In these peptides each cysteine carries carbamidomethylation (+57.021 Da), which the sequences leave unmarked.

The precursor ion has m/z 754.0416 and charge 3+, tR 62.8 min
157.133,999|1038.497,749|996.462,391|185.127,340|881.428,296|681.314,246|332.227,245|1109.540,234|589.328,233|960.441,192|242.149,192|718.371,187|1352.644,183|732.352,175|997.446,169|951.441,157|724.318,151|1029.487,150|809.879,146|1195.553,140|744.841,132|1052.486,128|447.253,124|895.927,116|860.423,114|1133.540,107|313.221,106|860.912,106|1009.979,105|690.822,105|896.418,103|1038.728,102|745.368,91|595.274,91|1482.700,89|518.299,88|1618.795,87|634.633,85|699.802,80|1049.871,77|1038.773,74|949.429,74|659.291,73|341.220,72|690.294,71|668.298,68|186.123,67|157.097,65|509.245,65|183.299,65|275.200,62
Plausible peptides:
1. AIGVEATHEGSVLDYEAADGKK, probability 0.99
Modified residues: none; Calculated mass: 2259.1019 Da; Share of listed intensity explained: 72%; Backbone bonds with an ion: 16 of 21; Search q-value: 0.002; Source protein: Choline dehydrogenase (BATR1942_13340, A0ABM5M0C2); Location: 116-137; Precursor neutral mass: 2259.103 Da; Residues whose order the peaks leave open: A1-I2, H8-E9, G10-S11, G20-K22
Labelled peaks:
* 157.097 = internal GV
* 157.133 = a2
* 185.127 = b2
* 186.123 = internal GK
* 242.149 = b3
* 313.221 = a4
* 332.227 = y3
* 341.220 = b4
* 447.253 = y4
* 518.299 = y5
* 589.328 = y6
* 718.371 = y7
* 732.352 = y14-18^2+
* 809.879 = y15^2+
* 860.423 = y16^2+
* 881.428 = y8
* 895.927 = y17^2+
* 951.441 = y18-18^2+
* 960.441 = y18^2+
* 996.462 = y9
* 1009.979 = y19^2+
* 1029.487 = y20-18^2+
* 1038.497 = y20^2+
* 1052.486 = b11
* 1109.540 = y10
* 1133.540 = b12-18
* 1352.644 = y13
* 1618.795 = y15

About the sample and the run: Organism: Bacillus atrophaeus ATCC 9372. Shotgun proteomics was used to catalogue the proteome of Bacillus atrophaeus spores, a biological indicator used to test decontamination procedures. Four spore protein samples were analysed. The sample: strain: ATCC 9372; material: spores; extract: SDS-PAGE single band, trypsin digest. Peptides were produced with trypsin as the protease. Recorded on Q Exactive HF.